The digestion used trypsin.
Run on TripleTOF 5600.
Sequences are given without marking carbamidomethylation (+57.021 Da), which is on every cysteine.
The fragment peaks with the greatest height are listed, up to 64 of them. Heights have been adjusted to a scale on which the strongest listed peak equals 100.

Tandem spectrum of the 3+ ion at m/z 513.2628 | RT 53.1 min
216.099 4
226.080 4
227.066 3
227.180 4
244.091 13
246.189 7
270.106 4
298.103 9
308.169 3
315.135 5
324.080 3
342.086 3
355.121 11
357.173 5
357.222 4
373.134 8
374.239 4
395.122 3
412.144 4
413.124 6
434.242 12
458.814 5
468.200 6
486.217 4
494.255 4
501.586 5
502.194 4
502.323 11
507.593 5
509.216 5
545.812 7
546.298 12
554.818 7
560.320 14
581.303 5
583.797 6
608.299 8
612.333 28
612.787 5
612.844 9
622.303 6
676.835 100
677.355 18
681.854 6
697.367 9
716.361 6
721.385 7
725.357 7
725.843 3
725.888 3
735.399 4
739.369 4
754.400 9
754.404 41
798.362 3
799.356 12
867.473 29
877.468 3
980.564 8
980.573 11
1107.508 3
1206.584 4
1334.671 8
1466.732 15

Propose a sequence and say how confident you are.
ANEDQLLGHWQVK
ID confidence: near certain

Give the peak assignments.
867.473 y7; 612.333 y10++; 1466.732 y12; 560.320 y4; 546.298 y9-NH3++; 434.242 y7++; 355.121 int(EDQ-H2O); 697.367 y5; 754.400 y6; 298.103 b3-NH3; 373.134 int(EDQ); 1334.671 y11-H2O; 980.564 y8; 725.357 y12-NH3++; 554.818 y9++; 413.124 b4-NH3; 357.173 int(DQL); 315.135 b3; 507.593 parent-NH3+++; 412.144 b4-H2O; 374.239 y3; 486.217 int(EDQL); 308.169 int(LGH)

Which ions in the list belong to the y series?
y3, y4, y5, y6, y7, y8, y9, y10 and y12.

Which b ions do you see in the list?
b3.